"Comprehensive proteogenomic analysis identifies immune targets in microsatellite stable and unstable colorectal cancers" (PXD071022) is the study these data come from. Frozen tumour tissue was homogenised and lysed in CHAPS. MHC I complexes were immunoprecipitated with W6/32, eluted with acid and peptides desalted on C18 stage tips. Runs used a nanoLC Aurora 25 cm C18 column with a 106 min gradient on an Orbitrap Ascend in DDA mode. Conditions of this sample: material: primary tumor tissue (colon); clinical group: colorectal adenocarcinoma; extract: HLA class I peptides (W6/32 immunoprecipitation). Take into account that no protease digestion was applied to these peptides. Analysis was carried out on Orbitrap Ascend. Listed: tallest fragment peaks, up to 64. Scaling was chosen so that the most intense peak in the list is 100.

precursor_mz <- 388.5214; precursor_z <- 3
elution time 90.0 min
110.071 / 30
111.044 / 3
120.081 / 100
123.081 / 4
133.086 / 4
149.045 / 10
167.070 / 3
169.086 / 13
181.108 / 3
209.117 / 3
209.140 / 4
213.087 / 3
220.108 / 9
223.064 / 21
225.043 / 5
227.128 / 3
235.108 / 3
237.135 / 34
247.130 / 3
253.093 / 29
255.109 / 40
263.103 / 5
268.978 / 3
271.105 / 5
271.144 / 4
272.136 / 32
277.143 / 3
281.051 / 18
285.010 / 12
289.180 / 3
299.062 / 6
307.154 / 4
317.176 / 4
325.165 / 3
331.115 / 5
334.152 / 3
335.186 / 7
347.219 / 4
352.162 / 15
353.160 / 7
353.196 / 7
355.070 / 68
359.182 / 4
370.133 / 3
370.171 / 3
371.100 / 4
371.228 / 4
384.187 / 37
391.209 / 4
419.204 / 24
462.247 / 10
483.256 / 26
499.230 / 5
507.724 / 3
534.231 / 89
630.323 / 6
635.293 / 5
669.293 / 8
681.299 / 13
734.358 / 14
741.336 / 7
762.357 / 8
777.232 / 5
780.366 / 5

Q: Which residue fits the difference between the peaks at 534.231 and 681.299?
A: The gap amounts to 147.068; the matching residue is phenylalanine (F) at residue mass 147.068.

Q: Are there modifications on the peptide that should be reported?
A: Modifications to report: none.

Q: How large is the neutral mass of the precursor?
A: 1162.542 Da, calculated as (m/z − 1.00728) × 3.

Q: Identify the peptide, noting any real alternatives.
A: DRFDFVHDL (99%)

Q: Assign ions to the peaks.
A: 110.071 -> immonium H, 120.081 -> immonium F, 209.140 -> int(VH-CO), 235.108 -> int(FD-CO), 237.135 -> int(VH), 247.130 -> y2+, 253.093 -> int(HD), 255.109 -> b2-NH3+, 263.103 -> int(FD), 272.136 -> b2+, 352.162 -> int(VHD), 384.187 -> y3+, 391.209 -> a3+, 419.204 -> b3+, 483.256 -> y4+, 499.230 -> int(DFVH), 507.724 -> b8-H2O++, 534.231 -> b4+, 630.323 -> y5+, 681.299 -> b5+, 762.357 -> b6-H2O+, 780.366 -> b6+

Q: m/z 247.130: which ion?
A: The peak at m/z 247.130 is y2+: the last 2 residues (DL), charge 1+.

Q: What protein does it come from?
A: Clathrin heavy chain 1 (CLTC, Q00610), residues 779 to 787.

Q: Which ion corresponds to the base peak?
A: The ion immonium F gives the peak at m/z 120.081; it corresponds to the immonium ion of phenylalanine.